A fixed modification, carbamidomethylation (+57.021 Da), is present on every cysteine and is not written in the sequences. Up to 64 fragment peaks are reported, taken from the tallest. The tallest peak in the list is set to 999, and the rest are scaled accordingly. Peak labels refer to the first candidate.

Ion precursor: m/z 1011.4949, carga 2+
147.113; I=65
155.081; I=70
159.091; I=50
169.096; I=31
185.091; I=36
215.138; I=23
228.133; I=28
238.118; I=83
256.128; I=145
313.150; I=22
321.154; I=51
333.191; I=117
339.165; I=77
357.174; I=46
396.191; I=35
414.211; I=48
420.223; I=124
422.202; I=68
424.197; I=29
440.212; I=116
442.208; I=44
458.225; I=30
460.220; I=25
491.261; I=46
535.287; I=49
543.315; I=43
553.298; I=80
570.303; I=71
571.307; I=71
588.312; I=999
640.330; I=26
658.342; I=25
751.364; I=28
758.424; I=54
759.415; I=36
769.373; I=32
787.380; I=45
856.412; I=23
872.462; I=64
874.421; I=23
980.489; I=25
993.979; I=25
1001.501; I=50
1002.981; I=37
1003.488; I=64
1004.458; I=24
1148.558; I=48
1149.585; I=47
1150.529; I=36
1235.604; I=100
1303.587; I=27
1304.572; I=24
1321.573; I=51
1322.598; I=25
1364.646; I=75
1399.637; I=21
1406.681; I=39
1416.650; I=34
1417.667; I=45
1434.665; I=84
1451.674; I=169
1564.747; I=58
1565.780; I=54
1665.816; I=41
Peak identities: y1 +K 147.11, y2 +W 333.19, y3 +S 420.22, y4 +A 491.26, y5 +P 588.31, y7 +GI 758.42, y8 +N 872.46, y9 +E 1001.50, y10 +F 1148.56, y11 +S 1235.60, y12 +E 1364.65, y13 +S 1451.67, y14 +L 1564.75, y15 +T 1665.82, b2 +PG 155.08, b3 +T 256.13, b4 +T 357.17, b5 +T 458.23, b6 +L 571.31, b7 +S 658.34, b8 +E 787.38, b9 +S 874.42, b11 +FE 1150.53, b13 +NG 1321.57, b14 +I 1434.67, y5-H2O 570.30, b3-H2O 238.12, b4-H2O 339.17, b5-H2O 440.21, b6-H2O 553.30, b7-H2O 640.33, b8-H2O 769.37, b9-H2O 856.41, b13-H2O 1303.59, b13-NH3 1304.57, b14-H2O 1416.65, a3 228.13, a6 543.32, a14 1406.68, precursor-NH3²⁺ 1002.98, PA internal 169.10, TL internal 215.14, PASW internal 442.21, immonium W 159.09, precursor-NH3²⁺+i 1003.49
Peptide candidates:
1. PGTTTLSESFENGIPASWK (very strong, 99%)
Mass error: +0.5 ppm
Intensity explained: 84%
Precursor neutral mass: 2020.975 Da
Specificity: one end was not made by the enzyme

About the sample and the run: Conditions of this sample: organism: Homo sapiens; material: dental calculus (archaeological). Proteins were subjected to digestion with trypsin. Note that the data were acquired on Q Exactive Plus with HCD fragmentation.